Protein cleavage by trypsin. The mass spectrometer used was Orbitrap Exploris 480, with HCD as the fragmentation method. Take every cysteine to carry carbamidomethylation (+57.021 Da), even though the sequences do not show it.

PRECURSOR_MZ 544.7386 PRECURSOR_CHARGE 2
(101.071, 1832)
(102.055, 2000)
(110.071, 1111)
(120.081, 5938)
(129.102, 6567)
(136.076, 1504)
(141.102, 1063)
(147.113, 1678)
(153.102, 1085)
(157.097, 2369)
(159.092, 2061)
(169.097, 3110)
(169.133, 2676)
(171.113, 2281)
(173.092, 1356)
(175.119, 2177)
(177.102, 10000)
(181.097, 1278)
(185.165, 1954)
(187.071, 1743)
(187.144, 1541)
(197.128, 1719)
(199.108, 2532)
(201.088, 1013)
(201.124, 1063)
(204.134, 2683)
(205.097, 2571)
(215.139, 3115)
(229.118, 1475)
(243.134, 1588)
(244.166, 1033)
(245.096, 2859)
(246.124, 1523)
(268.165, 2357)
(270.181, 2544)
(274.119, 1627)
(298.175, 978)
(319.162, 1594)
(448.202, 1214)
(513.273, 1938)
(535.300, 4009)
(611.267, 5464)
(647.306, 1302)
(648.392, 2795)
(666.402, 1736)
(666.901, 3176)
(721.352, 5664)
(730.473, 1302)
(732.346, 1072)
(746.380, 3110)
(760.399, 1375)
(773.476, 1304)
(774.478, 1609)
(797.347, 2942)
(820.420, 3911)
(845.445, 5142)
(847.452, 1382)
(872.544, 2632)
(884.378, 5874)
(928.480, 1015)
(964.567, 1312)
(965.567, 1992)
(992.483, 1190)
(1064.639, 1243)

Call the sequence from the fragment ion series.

Precursor m/z 544.7386 at 2+ works out to 1087.463 Da neutral mass.

y series, C-terminal residue first, counted from water plus a proton (19.018):
y1 147.113: +128.095 = K
y2 204.134: +57.021 = G
y3 319.162: +115.028 = D
y4 448.202: +129.040 = E
y5 611.267: +163.065 = Y
y6 797.347: +186.080 = W
y7 884.378: +87.031 = S
Mass difference, last y ion to MH+: 204.09 = maybe F + G; order not shown

So far the sequence reads (204.09 Da)SWYEDGK, with masses in place of the unread parts.

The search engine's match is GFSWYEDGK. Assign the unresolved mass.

The gap of 204.09 is GF, calculated 204.090.
The whole peptide comes to 1087.461 Da, against 1087.463 measured.

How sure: 0.99
Peak labels: a2 = 177.102; y1-H2O = 129.102; imm. F = 120.081; y7 = 884.378; y5 = 611.267; y6 = 797.347; y2 = 204.134; b2 = 205.097; imm. W = 159.092; imm. E = 102.055; y1 = 147.113; b3-H2O = 274.119; y3 = 319.162; imm. Y = 136.076; y4 = 448.202